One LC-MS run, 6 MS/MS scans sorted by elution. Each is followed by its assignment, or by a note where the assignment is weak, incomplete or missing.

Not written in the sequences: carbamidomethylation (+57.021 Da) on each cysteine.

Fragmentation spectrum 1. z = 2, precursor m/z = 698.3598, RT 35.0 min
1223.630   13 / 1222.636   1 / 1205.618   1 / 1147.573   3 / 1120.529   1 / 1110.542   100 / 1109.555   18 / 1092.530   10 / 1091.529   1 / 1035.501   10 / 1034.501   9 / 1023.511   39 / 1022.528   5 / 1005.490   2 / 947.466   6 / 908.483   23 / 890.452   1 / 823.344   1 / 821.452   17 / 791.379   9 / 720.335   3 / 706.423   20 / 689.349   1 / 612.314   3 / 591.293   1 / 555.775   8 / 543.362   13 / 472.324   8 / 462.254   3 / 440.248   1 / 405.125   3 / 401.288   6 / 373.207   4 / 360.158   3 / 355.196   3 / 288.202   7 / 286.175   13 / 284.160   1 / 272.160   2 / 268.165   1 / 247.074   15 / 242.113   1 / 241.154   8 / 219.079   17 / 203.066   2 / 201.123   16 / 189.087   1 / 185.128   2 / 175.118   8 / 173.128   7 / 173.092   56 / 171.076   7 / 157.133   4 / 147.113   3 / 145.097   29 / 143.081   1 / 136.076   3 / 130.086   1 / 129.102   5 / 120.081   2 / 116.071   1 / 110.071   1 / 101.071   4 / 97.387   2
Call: no confident match
Measured neutral mass: 1394.705 Da

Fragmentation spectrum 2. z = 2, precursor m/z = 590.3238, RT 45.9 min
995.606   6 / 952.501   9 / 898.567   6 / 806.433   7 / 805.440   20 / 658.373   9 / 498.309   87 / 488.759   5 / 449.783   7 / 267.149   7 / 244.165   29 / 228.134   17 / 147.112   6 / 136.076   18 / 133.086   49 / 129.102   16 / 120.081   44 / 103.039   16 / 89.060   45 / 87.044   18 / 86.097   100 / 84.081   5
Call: GGIFFVDSIPK
Confidence: tentative
Other contenders: GGIFFVDSLPK (tentative)
These differ only by I and L, which have the same mass.
Measured neutral mass: 1178.633 Da
Assigned peaks (first sequence): {"84.081": "K-NH3 immonium", "86.097": "L/I immonium", "120.081": "F immonium", "129.102": "y1-H2O", "147.112": "y1", "228.134": "b3", "244.165": "y2", "658.373": "y6", "805.440": "y7", "952.501": "y8"}

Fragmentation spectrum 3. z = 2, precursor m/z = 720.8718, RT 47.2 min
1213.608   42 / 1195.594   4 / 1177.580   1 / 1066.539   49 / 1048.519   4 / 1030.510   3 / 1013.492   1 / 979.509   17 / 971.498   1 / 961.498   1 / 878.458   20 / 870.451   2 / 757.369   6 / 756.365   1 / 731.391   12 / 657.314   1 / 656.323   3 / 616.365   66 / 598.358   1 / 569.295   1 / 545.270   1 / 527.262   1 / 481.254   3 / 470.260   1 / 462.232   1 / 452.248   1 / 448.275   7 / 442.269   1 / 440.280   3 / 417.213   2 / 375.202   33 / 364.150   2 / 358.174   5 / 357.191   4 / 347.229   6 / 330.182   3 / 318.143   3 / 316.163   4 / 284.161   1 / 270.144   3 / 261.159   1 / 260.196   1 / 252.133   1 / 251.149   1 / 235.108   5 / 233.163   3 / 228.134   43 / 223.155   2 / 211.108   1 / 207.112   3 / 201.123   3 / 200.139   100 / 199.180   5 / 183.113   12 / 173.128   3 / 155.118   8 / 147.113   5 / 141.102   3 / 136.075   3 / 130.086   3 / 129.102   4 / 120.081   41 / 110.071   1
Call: no peptide assigned
Measured neutral mass: 1439.729 Da
Several fragments fit a peptide of similar m/z: MGNAVSPVIEMTESNGEYTLTSSSTFK (4+, m/z 720.84): y1 147.113, y5 569.295, y6 656.323, b8 756.365, y7 757.369, y8 870.451

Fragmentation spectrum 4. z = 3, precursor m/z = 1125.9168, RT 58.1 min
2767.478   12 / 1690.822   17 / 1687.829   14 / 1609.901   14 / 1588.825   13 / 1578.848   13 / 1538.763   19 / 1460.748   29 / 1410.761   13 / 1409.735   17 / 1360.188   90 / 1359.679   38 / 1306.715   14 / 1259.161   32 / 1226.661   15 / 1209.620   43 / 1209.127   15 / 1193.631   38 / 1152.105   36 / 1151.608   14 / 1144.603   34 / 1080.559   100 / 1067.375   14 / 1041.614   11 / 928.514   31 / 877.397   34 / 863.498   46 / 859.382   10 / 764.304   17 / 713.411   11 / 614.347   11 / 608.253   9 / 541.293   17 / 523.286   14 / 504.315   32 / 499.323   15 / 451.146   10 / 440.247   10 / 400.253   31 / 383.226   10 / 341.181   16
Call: QYEEVDIPVSSPGPLSVGNTLIPISSLDTYGK
Confidence: tentative
Measured neutral mass: 3374.729 Da
Assigned peaks: {"764.304": "b6", "859.382": "b7-H2O", "877.397": "b7", "1080.559": "y10", "1152.105": "y23++", "1193.631": "y11", "1306.715": "y12", "1578.848": "y15"}

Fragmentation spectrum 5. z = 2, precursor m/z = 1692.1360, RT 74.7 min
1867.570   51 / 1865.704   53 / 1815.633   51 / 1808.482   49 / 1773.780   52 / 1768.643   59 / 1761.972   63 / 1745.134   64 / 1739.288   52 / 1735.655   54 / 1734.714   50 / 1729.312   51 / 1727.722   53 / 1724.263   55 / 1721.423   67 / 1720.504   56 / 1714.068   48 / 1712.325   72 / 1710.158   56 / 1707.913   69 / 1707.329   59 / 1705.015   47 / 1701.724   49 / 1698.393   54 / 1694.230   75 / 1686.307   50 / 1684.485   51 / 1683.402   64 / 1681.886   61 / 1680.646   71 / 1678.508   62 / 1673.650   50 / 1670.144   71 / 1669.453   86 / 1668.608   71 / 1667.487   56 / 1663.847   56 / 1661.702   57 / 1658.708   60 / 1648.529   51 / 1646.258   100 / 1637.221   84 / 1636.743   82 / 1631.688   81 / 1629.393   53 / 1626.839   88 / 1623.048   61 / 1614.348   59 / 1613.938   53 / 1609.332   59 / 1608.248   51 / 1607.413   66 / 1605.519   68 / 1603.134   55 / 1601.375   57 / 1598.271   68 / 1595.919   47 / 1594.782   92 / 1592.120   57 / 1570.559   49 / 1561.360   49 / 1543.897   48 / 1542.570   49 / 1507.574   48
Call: no peptide assigned
Measured neutral mass: 3382.257 Da

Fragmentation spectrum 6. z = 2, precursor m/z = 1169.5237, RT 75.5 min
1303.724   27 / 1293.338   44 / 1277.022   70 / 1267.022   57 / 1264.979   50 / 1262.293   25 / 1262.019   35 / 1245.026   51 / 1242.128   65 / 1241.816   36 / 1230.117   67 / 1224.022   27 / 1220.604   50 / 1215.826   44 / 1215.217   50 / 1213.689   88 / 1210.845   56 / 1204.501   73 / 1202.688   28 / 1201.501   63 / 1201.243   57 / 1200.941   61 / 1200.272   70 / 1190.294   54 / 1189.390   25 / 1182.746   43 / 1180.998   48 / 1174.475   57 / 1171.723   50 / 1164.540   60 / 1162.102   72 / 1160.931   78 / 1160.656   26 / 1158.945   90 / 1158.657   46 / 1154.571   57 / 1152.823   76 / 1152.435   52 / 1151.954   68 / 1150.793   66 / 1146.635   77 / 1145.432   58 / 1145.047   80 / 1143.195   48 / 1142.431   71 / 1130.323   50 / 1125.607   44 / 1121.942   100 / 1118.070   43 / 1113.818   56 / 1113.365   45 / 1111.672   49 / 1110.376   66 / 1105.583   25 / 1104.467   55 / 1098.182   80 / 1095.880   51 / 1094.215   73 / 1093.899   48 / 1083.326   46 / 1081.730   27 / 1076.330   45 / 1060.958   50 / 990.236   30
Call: not identified
Measured neutral mass: 2337.033 Da

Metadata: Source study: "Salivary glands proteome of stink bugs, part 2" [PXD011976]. The sample was obtained from Nezara viridula. Salivary gland proteomes of two phytophagous stink bugs, the invasive brown marmorated stink bug and the native southern green stink bug, were characterised by LC-MS/MS to compare salivary protein functions relevant to plant-insect interactions. This part of the dataset holds the southern green stink bug sample. Sample details: material: salivary glands; sex and stage: mature female; extract: soluble protein extract, trypsin digest. Enzymatic digestion was performed using trypsin. Spectra from Q Exactive Plus.